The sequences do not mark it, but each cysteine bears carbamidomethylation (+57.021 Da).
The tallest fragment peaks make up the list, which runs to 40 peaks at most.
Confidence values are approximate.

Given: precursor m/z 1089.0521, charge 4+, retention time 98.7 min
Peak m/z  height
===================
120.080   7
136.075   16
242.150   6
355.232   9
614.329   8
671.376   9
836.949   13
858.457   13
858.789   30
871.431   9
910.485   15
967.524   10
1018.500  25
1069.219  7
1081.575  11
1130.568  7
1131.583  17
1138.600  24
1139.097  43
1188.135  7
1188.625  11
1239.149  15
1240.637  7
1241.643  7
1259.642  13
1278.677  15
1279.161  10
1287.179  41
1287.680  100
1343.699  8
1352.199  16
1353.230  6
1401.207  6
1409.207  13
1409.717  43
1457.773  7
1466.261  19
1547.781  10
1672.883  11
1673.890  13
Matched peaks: y6 = 671.376, y11 = 1240.637, y15 = 1672.883, y15 2+ = 836.949, y16 2+ +F = 910.485, y19 2+ +TQI = 1081.575, y20 2+ +N[+0.9840] = 1139.097, y21 2+ +V = 1188.625, y22 2+ +T = 1239.149, y23 2+ +P = 1287.680, y23 3+ = 858.789, y24 2+ +E = 1352.199, y25 2+ +D = 1409.717, y26 2+ +L = 1466.261, y27 2+ +Y = 1547.781, b3 +LLQ = 355.232, b5 +QM = 614.329, b7 +EQ = 871.431, b8 +F = 1018.500, b9 +I = 1131.583, b10 +Q = 1259.642, y20-NH3 2+ = 1130.568, y23-H2O 2+ = 1278.677, y23-NH3 2+ = 1279.161, y24-NH3 2+ = 1343.699, y25-NH3 2+ = 1401.207, b10-H2O = 1241.643, int LQ = 242.150, imm F = 120.080, imm Y = 136.075, y15 M+1 = 1673.890
Rank 1: LLQQMEQFIQYLDEPTVN[+0.9840]TQIFPHVVHGFLDTNPAIR
Confidence: 0.95
Alternative assignments: none
Mods: deamidation on N18
Chemical formula: C199H302N50O58S
Monoisotopic mass: 4352.1940 Da
Mass error: -3.4 ppm
Source protein: N-terminal kinase-like protein (SCYL1, Q96KG9)
Species: Homo sapiens

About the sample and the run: The origin of the sample is Homo sapiens. Protease: trypsin. Fragment ions were generated by HCD.